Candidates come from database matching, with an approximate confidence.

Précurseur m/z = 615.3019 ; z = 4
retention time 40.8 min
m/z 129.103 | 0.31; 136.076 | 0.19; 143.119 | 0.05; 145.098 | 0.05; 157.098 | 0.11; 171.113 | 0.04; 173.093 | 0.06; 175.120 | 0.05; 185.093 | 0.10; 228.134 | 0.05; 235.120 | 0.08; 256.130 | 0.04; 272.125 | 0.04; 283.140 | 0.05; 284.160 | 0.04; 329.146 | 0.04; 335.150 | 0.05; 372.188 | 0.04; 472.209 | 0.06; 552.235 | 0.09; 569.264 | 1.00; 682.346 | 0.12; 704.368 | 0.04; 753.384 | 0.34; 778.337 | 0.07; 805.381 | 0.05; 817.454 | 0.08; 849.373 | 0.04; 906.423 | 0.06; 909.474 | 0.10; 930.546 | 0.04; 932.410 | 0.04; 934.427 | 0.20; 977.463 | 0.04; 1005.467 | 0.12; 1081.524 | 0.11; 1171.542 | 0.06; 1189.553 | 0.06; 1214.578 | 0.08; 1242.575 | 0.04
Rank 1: GVYAREEEATTAVGDGVAIPHC(cam)R
Confidence: near certain, 99%
Not ruled out: none
Precursor error: +3.2 ppm | Share of listed intensity explained: 80% | Source protein: PTS fructose transporter subunit IIC (fruA, A0A0B7GV04) | Neutral mass: 2457.178 Da
Fragment assignments: 129.10 -> a(2); 136.08 -> immonium Y; 143.12 -> int(AV-CO); 145.10 -> int(AT-CO); 157.10 -> b(2); 171.11 -> int(AV); 173.09 -> int(AT); 175.12 -> y(1); 228.13 -> int(AVG); 235.12 -> int(PH); 272.13 -> int(VGD); 329.15 -> int(VGDG); 335.15 -> y(2); 472.21 -> y(3); 552.24 -> y(4)-NH3; 569.26 -> y(4); 682.35 -> y(5); 753.38 -> y(6); 805.38 -> b(7); 909.47 -> y(8); 934.43 -> b(8); 1005.47 -> b(9); 1081.52 -> y(10); 1189.55 -> b(11)-H2O

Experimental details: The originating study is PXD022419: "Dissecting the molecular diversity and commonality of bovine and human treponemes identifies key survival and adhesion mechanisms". Experimental condition: material: cell pellet. Enzymatic digestion was performed using trypsin. Note that the instrument was Q Exactive.